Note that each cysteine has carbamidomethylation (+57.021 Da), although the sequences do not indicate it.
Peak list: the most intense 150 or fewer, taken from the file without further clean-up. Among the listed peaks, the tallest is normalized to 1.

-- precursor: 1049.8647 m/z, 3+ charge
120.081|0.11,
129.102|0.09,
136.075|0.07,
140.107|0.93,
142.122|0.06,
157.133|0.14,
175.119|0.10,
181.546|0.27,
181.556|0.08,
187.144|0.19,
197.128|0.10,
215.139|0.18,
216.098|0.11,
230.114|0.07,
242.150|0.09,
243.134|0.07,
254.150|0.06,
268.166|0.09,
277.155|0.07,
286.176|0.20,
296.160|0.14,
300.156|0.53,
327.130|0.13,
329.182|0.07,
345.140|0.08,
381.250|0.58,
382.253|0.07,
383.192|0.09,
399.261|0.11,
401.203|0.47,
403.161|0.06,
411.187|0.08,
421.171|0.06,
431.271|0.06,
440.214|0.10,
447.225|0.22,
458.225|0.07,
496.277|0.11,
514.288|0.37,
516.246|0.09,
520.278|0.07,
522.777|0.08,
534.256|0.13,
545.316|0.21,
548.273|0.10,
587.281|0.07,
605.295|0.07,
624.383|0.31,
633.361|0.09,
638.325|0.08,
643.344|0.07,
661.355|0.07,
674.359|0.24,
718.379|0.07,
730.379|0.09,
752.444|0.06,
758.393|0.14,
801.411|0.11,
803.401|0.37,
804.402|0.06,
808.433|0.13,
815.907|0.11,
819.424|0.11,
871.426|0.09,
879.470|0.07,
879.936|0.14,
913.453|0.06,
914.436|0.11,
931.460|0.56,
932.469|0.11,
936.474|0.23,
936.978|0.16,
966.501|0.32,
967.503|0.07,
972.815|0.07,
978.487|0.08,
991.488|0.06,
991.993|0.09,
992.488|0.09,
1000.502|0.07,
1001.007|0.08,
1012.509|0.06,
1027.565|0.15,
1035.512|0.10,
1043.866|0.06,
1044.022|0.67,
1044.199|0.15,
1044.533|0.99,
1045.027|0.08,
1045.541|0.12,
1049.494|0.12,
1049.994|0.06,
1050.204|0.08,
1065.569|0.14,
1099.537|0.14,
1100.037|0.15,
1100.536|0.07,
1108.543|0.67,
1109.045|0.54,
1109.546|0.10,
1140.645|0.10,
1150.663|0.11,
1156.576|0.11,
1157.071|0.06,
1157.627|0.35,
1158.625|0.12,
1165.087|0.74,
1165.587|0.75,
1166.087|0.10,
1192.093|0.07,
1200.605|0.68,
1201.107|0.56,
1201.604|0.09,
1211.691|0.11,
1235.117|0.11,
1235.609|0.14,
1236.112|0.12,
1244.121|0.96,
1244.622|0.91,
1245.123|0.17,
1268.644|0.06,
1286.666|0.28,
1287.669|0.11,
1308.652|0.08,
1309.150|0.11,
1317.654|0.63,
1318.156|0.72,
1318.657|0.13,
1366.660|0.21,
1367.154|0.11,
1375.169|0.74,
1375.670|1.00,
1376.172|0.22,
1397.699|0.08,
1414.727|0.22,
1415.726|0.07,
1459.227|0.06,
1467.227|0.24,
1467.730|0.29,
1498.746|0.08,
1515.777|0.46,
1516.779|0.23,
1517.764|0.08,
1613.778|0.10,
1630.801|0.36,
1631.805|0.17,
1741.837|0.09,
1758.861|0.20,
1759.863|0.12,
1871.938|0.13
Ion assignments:
120.081 immonium F
129.102 y1-H2O
187.144 a2
197.128 b2-H2O
215.139 b2
216.098 int SQ
230.114 int TQ
242.150 int QL
243.134 int LE
268.166 int TK[Propionyl]-H2O
286.176 int TK[Propionyl]
300.156 int K[Propionyl]D
327.130 int ESQ-H2O
329.182 int SQL
345.140 int ESQ
381.250 b3-H2O
382.253 b3-H2O isotope
383.192 int TK[Propionyl]D-H2O
399.261 b3
401.203 int TK[Propionyl]D
421.171 int DFSA
431.271 y3
447.225 int K[Propionyl]DF
458.225 int LESQ
496.277 b4-H2O
514.288 b4
522.777 y8++
534.256 int K[Propionyl]DFS
545.316 y4
548.273 int TK[Propionyl]DF
633.361 a5
643.344 b5-H2O
661.355 b5
674.359 y5
730.379 b6-H2O
758.393 y12++
801.411 b7-H2O
803.401 y6
804.402 y6 isotope
815.907 y13++
819.424 b7
871.426 y14-NH3++
879.936 y14++
913.453 y7-H2O
914.436 y7-NH3
931.460 y7
932.469 y7 isotope
936.474 y15++
936.978 y15++ isotope
978.487 y24+++
991.993 y16-NH3++
992.488 y16-NH3++ isotope
1000.502 y16++
1001.007 y16++ isotope
1035.512 y17-NH3++
1043.866 parent-H2O+++
1044.022 y17++
1044.199 parent-NH3+++
1099.537 y18-H2O++
1100.037 y18-H2O++ isotope
1100.536 y18-H2O++ 2nd isotope
1108.543 y18++
1109.045 y18++ isotope
1109.546 y18++ 2nd isotope
1156.576 y19-NH3++
1157.071 y19-NH3++ isotope
1157.627 y9
1158.625 y9 isotope
1165.087 y19++
1165.587 y19++ isotope
1166.087 y19++ 2nd isotope
1200.605 y20++
1201.107 y20++ isotope
1201.604 y20++ 2nd isotope
1235.117 y21-H2O++
1235.609 y21-H2O++ isotope
1236.112 y21-H2O++ 2nd isotope
1244.121 y21++
1244.622 y21++ isotope
1245.123 y21++ 2nd isotope
1286.666 y10
1287.669 y10 isotope
1308.652 y22-H2O++
1309.150 y22-H2O++ isotope
1317.654 y22++
1318.156 y22++ isotope
1318.657 y22++ 2nd isotope
1366.660 y23-NH3++
1367.154 y23-NH3++ isotope
1375.169 y23++
1375.670 y23++ isotope
1376.172 y23++ 2nd isotope
1397.699 y11-NH3
1414.727 y11
1415.726 y11 isotope
1467.227 y24++
1467.730 y24++ isotope
1498.746 y12-NH3
1515.777 y12
1516.779 y12 isotope
1613.778 y13-NH3
1630.801 y13
1631.805 y13 isotope
1741.837 y14-NH3
1758.861 y14
1759.863 y14 isotope
1871.938 y15
Proposed peptide: LTK[Propionyl]DFSALESQLQDTQELLQEENRQK
Est. probability: 90%
Modified residues: propionylation on K3
Calculated mass: 3146.5732 Da
Matched intensity: 80%
From protein: Myosin-9 (MYH9, P35579)
Neutral mass: 3146.572 Da
Order not shown by the fragments: L1-T2, R24-K26

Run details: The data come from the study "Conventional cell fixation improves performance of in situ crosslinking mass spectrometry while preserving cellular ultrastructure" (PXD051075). The study's record names Escherichia coli and Homo sapiens. The study tests whether pre-fixing cells with 4% formaldehyde, optionally followed by Triton X-100 permeabilization, preserves cell structure and improves in situ protein labeling and crosslinking for crosslinking mass spectrometry. These runs are monovalent NHS-ester labeling experiments in A549 lung carcinoma cells, comparing live cells with formaldehyde-fixed and fixed plus permeabilized cells, to measure the percent of the proteome labeled. The sample: strain: A549; material: cells; treatment: no fixation; dose: 1 mM labeling reagent; time: 30 min labeling; medium: Ham's F-12K with 10% FBS. The protease used was trypsin. Mass spectrometer: Orbitrap Eclipse. Fragmentation method: HCD.